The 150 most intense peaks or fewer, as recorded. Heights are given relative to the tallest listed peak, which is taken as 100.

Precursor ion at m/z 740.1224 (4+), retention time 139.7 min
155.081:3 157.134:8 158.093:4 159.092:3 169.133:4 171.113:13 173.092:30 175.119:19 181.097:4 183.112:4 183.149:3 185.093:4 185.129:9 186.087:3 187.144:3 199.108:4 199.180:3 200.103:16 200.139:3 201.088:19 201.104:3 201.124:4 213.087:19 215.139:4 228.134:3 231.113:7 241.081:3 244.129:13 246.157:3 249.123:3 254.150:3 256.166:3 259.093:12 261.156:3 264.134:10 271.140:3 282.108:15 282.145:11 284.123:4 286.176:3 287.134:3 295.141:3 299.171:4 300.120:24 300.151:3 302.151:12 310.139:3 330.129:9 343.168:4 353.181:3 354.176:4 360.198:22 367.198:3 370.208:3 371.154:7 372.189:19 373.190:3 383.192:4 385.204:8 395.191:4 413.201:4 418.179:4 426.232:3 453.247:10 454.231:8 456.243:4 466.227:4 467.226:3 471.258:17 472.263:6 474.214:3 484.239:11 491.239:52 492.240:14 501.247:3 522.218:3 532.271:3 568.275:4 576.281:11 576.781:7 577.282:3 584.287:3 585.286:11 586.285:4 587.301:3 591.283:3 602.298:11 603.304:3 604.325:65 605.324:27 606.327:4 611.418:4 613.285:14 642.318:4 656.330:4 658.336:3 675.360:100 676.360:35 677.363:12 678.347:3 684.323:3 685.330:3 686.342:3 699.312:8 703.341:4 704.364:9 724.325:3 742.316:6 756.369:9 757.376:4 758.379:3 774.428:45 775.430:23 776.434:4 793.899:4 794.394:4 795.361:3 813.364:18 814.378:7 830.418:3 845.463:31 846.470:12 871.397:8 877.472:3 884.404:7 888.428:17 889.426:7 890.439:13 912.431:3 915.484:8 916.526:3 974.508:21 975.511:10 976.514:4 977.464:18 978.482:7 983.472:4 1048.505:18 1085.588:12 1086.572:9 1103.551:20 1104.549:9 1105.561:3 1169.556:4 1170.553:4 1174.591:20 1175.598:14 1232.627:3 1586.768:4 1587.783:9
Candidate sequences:
- TAAQVMTANPTTIAPDSLAEEAVAIMNAR (99%)
Chemical formula: C124H209N35O44S2 | Calculated monoisotopic mass: 2956.4634 Da | Explained intensity: 75% | Backbone bonds with an ion: 19 of 28 | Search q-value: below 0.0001 | Taxon: Ruegeria pomeroyi | Residues the ladder does not order: T1-A2, A8-N9, P10-A14, P15-L18
Fragment annotation: y1 at 175.12, y2 at 246.16, y3 at 360.20, y4 at 491.24, y5 at 604.33, y6 at 675.36, y7 at 774.43, y8 at 845.46, y9 at 974.51, y10 at 1103.55, y11 at 1174.59, y15 at 1586.77, y15 2+ at 793.90, b2 at 173.09, b3 at 244.13, b4 at 372.19, b5 at 471.26, b6 at 602.30, b7 at 703.34, b9 at 888.43, y1-NH3 at 158.09, y3-NH3 at 343.17, y4-NH3 at 474.21, y5-NH3 at 587.30, y6-NH3 at 658.34, y19-NH3 2+ at 978.48, b2-H2O at 155.08, b4-H2O at 354.18, b5-H2O at 453.25, b5-NH3 at 454.23, b6-H2O at 584.29, b8-H2O at 756.37, b9-NH3 at 871.40, b12-H2O at 1169.56, b12-NH3 at 1170.55, internal IA-CO at 157.13, internal AV at 171.11, internal PT-H2O at 181.10, internal SL-H2O at 183.11, internal PD-CO at 185.09, internal IA at 185.13, internal AN at 186.09, internal TI-CO at 187.14, internal PT at 199.11, internal AQ at 200.10, internal QV-CO at 200.14, internal AE at 201.09, internal SL at 201.12, internal PD at 213.09, internal TI at 215.14, internal QV at 228.13, internal EE-H2O at 241.08, internal EE at 259.09, internal AAQ at 271.14, internal PDS-H2O at 282.11, internal APD at 284.12, internal TIA at 286.18, internal TAN at 287.13, internal AQV at 299.17, internal PDS at 300.12, internal AEE at 330.13, internal AAQV at 370.21, internal APDS at 371.15, internal PDSL at 413.20, internal MTAN at 418.18, internal PDSLA at 484.24, internal PDSLAE at 613.29, internal AQ isotope at 201.10, b4 isotope at 373.19, b5 isotope at 472.26, y4 isotope at 492.24, b6 isotope at 603.30, y5 isotope at 605.32, y5 2nd isotope at 606.33, y6 isotope at 676.36, y6 2nd isotope at 677.36, b8-H2O isotope at 757.38, b8-H2O 2nd isotope at 758.38, y7 isotope at 775.43, y7 2nd isotope at 776.43, y15 2+ isotope at 794.39, y8 isotope at 846.47, b9 isotope at 889.43, y9 isotope at 975.51, y9 2nd isotope at 976.51, y10 isotope at 1104.55, y10 2nd isotope at 1105.56, y11 isotope at 1175.60

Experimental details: The study covers Alteromonas macleodii and Ruegeria pomeroyi DSS-3. Sample details: strain: DSS-3; material: cells; medium: acetate. Enzymatic digestion was performed using trypsin. The mass spectrometer used for acquisition was Orbitrap Fusion.